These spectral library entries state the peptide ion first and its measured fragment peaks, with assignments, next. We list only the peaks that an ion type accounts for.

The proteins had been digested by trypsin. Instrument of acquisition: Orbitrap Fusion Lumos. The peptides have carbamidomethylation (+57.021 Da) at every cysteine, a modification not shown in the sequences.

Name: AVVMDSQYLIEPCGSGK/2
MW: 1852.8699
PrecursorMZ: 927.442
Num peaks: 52
101.071 1 imm Q
104.053 1 imm M
129.102 2 y1-H2O+
143.118 15 a2+
147.112 1 y1+
171.113 23 b2+
203.065 1 DS internal
203.121 5 VM-CO internal
204.134 4 y2+
216.097 4 SQ internal
230.096 2 PC-CO internal
231.116 3 VM internal
247.075 4 MD internal
258.090 3 PC internal
270.181 19 b3+
277.154 3 YL internal
291.166 3 y3+
313.114 1 DSQ-H2O internal
315.112 3 PCG internal
330.178 1 y4-H2O+
331.125 3 DSQ internal
334.104 3 MDS internal
346.142 8 VMD internal
348.187 12 y4+
379.159 3 SQY internal
401.222 2 b4+
402.143 4 PCGS internal
433.177 1 VMDS internal
444.151 3 EPCG internal
459.164 2 PCGSG internal
462.166 2 MDSQ internal
491.193 1 y5-NH3+
492.246 1 SQYL internal
494.187 4 DSQY internal
508.218 10 y5+
516.244 3 b5+
587.258 9 y6-H2O+
603.282 2 b6+
605.270 100 y6+
716.302 25 y7-H2O+
731.338 2 b7+
734.312 22 y7+
847.397 18 y8+
877.380 1 b8-NH3+
894.405 3 b8+
960.479 16 y9+
1123.544 14 y10+
1234.576 2 y11-NH3+
1251.602 1 y11+
1338.635 4 y12+
1453.668 4 y13+
1584.697 2 y14+
Probability: 0.99

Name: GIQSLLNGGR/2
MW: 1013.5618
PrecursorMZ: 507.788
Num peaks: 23
101.071 26 imm Q
112.086 2 imm R-NH3
143.118 64 a2+
158.092 3 y1-NH3+
171.112 26 b2+
175.120 11 y1+
188.103 3 QS-CO internal
198.086 8 QS-H2O internal
216.096 7 QS internal
228.134 3 LN internal
272.135 2 y3-NH3+
289.161 12 y3+
299.169 7 b3+
368.191 8 b4-H2O+
386.180 8 y4-NH3+
403.204 39 y4+
499.270 5 parent-NH3++
516.287 70 y5+
629.371 30 y6+
716.404 100 y7+
826.450 72 y8-H2O+
827.441 26 y8-NH3+
844.462 39 y8+
Probability: 0.99

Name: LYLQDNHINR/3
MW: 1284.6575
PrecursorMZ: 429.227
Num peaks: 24
101.071 5 imm Q
110.071 8 imm H
136.075 100 imm Y
175.121 13 y1+
242.149 8 LQ internal
244.093 3 QD internal
249.159 60 a2+
272.135 6 y2-NH3+
277.154 12 b2+
289.161 18 y2+
327.175 3 y5++
367.134 3 DNH internal
402.246 24 y3+
439.715 22 y7-H2O++
479.232 4 NHIN internal
496.751 5 y8-NH3++
539.305 16 y4+
578.279 4 y9-NH3++
653.346 33 y5+
751.346 7 y6-NH3+
768.375 65 y6+
879.410 67 y7-NH3+
896.428 48 y7+
1009.512 25 y8+
Probability: 0.99